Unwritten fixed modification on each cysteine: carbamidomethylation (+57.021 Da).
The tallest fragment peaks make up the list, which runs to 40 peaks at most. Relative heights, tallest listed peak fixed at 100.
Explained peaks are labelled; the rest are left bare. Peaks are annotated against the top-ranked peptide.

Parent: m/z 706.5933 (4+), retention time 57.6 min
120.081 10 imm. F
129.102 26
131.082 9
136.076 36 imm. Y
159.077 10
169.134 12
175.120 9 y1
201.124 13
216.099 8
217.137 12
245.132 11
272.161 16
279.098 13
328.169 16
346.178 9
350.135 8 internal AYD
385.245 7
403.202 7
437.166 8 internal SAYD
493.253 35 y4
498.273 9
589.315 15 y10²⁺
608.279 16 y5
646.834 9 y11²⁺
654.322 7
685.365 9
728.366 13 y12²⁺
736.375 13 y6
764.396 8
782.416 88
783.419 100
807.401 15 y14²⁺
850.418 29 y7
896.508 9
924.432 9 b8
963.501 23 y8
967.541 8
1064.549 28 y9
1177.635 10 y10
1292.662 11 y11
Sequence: KTEFTTSENTASAYDLTLNKDNGFR
Probability correct: 0.99
Mass error: +2.9 ppm | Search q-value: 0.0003 | Protein: DUF4198 domain-containing protein (TDE_2058, Q73L08) | Precursor neutral mass: 2822.344 Da | Order taken from the database: K1-E8, N9-A11, S12-A13, N22-F24

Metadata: The sample derives from Treponema denticola ATCC 35405. Experimental condition: strain: ATCC 35405. The digestion used trypsin. The measurements used Q Exactive as the mass spectrometer and HCD for fragmentation.